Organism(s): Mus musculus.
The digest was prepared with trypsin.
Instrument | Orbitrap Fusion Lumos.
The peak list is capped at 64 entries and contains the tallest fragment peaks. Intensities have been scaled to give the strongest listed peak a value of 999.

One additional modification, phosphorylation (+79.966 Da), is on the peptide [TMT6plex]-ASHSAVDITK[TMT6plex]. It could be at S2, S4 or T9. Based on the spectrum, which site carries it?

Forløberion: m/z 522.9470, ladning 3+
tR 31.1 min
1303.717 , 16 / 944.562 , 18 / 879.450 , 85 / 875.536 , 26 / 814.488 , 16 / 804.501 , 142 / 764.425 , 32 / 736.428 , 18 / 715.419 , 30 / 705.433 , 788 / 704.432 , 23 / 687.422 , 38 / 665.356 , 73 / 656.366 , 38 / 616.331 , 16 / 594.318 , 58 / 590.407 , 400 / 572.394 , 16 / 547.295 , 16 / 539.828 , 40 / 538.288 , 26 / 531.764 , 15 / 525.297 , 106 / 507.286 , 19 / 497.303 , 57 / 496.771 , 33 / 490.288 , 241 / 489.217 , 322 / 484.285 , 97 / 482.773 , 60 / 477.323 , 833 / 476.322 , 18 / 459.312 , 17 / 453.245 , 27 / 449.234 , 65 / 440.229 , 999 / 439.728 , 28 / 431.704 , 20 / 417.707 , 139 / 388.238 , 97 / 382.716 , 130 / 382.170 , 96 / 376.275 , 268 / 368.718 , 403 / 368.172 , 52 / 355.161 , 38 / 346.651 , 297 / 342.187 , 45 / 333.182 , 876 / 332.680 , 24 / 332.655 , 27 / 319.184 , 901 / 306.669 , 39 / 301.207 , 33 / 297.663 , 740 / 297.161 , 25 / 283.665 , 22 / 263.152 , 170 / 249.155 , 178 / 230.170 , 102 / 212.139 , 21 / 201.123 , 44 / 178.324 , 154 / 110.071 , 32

S4 accounts for b3^2 at 263.152, b2 at 388.238 and b3 at 525.297, which S2 cannot do. Fits S4, not T9: y2 at 477.323, y3 at 590.407 and y4 at 705.433. Assigned site S4: [TMT6plex]-ASHS[Phospho]AVDITK[TMT6plex].

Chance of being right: 99%
Fragment matches: 440.229 is b7-H3PO4^2, 333.182 is b5-H3PO4^2, 477.323 is y2, 705.433 is y4, 297.663 is b4-H3PO4^2, 590.407 is y3, 489.217 is b7^2, 346.651 is b4^2, 376.275 is y1, 490.288 is precursor-H3PO4^3, 263.152 is b3^2, 804.501 is y5, 382.716 is b6-H3PO4^2, 525.297 is b3, 230.170 is whole tag, 388.238 is b2, 382.170 is b5^2, 879.450 is b7-H3PO4, 665.356 is b5-H3PO4, 594.318 is b4-H3PO4, 497.303 is a3, 687.422 is y4-H2O, 301.207 is b1, 496.771 is b8-H3PO4^2, 764.425 is b6-H3PO4, 110.071 is imm. H, 875.536 is y6, 431.704 is b6^2, 507.286 is b3-H2O, 944.562 is y7-H3PO4, 459.312 is y2-H2O, 547.295 is b9-H3PO4^2, 572.394 is y3-H2O